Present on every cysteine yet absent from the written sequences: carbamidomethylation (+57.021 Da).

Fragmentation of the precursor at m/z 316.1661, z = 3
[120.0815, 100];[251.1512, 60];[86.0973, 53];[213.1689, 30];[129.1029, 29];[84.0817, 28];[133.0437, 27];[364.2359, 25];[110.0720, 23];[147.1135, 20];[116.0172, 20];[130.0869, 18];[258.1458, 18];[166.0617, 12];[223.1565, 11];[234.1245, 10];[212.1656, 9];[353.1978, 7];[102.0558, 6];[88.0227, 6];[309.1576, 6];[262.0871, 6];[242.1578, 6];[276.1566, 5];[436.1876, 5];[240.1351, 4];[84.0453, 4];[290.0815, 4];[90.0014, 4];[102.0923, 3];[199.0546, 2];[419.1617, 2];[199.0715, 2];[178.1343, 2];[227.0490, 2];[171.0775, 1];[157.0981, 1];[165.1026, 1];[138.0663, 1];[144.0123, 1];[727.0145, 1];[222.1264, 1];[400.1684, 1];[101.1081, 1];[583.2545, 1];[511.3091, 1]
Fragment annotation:
120.0815	immonium F
251.1512	b2
86.0973	immonium L/I
129.1029	y1-H2O
84.0817	immonium K-NH3
133.0437	immonium C(cam)
364.2359	b3
110.0720	immonium H
147.1135	y1
130.0869	y1-NH3
258.1458	y2-H2O
223.1565	a2
102.0558	immonium E
262.0871	internal CE-CO
276.1566	y2
436.1876	y3
84.0453	immonium E-H2O
290.0815	internal CE
419.1617	y3-NH3
101.1081	immonium K
583.2545	y4
511.3091	b4
What it could be:
1. LHLFCEK | 0.99
Mods: only the fixed ones
Calculated mass: 945.4742 Da
Precursor mass error: +2.4 ppm
Protein: E3 ubiquitin-protein ligase TRIM21 (TRIM21, P19474)
Taxon: Homo sapiens

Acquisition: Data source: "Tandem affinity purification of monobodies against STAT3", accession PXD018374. The sample was prepared from Homo sapiens. The instrument used was Q Exactive.